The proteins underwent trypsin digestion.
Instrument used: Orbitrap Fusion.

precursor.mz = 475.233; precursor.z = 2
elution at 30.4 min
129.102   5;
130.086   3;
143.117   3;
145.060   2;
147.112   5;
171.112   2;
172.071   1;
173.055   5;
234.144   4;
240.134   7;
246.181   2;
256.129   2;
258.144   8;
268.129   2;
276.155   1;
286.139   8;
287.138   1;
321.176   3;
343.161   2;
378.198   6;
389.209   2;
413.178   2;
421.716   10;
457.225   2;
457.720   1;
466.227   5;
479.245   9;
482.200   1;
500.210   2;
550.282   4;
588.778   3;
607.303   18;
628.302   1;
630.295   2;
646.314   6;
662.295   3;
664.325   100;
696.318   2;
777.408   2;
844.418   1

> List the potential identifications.
DGIGGATGSSK (prob. 0.99)

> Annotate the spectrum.
ion	m/z
y(1)	147.112
y(2)	234.144
y(3)	321.176
y(4)	378.198
y(5)	479.245
y(6)	550.282
y(7)	607.303
y(8)	664.325
y(9)	777.408
y(9)(2+)	389.209
b(2)	173.055
b(3)	286.139
b(4)	343.161
y(1)-H2O	129.102
y(1)-NH3	130.086
y(8)-H2O	646.314
b(3)-H2O	268.129
a(2)	145.060
a(3)	258.144
precursor-H2O(2+)	466.227
internal GI-CO	143.117
internal GI	171.112

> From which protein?
Phosphoribosylformylglycinamidine synthase (ABID13_000083, A0AA41K4U2, Enterocloster citroniae), residues 456 to 466; number of other genes with the same peptide: 2.

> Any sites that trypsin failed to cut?
None were missed.